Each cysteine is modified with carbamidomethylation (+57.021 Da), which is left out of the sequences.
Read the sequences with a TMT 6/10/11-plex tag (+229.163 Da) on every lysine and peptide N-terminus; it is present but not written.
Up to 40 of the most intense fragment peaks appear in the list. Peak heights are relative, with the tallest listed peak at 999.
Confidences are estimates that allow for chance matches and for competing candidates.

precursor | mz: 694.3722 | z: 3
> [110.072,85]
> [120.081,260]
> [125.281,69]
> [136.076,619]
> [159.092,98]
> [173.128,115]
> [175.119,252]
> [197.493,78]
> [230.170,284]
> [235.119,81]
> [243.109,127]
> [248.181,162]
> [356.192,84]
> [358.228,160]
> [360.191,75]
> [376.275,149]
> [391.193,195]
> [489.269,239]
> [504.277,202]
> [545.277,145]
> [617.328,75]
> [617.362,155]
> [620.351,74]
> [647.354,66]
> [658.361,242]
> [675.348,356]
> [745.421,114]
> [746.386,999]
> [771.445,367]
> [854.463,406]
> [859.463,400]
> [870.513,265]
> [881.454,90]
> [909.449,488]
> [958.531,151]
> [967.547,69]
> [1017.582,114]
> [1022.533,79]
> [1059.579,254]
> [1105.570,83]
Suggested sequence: QMWAYITVNQLISER (firm)
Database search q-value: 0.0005
From protein: Inter-alpha-trypsin inhibitor heavy chain 2 (ITIH2, A0A8C4YZR9)
Assigned peaks:
> [110.072,85] ?
> [120.081,260] ?
> [125.281,69] ?
> [136.076,619] imm(Y)
> [159.092,98] imm(W)
> [173.128,115] ?
> [175.119,252] y1+
> [197.493,78] ?
> [230.170,284] tag ion
> [235.119,81] ?
> [243.109,127] internal NQ
> [248.181,162] ?
> [356.192,84] internal NQL
> [358.228,160] b1+
> [360.191,75] ?
> [376.275,149] ?
> [391.193,195] y3+
> [489.269,239] b2+
> [504.277,202] y4+
> [545.277,145] ?
> [617.328,75] ?
> [617.362,155] y5+
> [620.351,74] ?
> [647.354,66] a3+
> [658.361,242] ?
> [675.348,356] b3+
> [745.421,114] y6+
> [746.386,999] b4+
> [771.445,367] ?
> [854.463,406] ?
> [859.463,400] y7+
> [870.513,265] ?
> [881.454,90] a5+
> [909.449,488] b5+
> [958.531,151] y8+
> [967.547,69] ?
> [1017.582,114] ?
> [1022.533,79] b6+
> [1059.579,254] y9+
> [1105.570,83] b7-H2O+

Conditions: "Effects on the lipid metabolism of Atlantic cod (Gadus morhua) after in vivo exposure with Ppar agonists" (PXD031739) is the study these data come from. In terms of species, the sample is from Gadus morhua. Sample details: material: liver. Cleaved with trypsin. Instrument: Q Exactive; fragmentation: HCD.